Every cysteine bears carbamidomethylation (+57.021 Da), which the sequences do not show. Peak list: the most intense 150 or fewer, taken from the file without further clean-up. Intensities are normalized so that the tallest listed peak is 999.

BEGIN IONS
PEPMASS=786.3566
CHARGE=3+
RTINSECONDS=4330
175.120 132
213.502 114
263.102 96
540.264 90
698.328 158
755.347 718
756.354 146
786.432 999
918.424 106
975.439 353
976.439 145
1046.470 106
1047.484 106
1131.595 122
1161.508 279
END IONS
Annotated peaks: 175.120: y1 +R, 540.264: y4 +YMA, 698.328: y6 +SA, 755.347: y7 +G, 918.424: y8 +Y, 975.439: y9 +G, 1046.470: y10 +A, 1161.508: y11 +D, 263.102: int. FD, 756.354: y7 isotope, 976.439: y9 isotope
ID: FKQTDADVGSFDAGYGSAYMAR
Reliability: high, 90%
Explained intensity: 63%
Cleavages seen: 8 of 21
Neutral mass: 2356.048 Da
Residues the ladder does not order: F1-F11, S17-A18, Y19-A21

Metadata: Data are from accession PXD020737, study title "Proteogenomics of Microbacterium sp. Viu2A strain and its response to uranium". The sample comes from Microbacterium sp. Sample details: strain: Viu2A. Digestion protease: trypsin. Spectrometer: Q Exactive HF.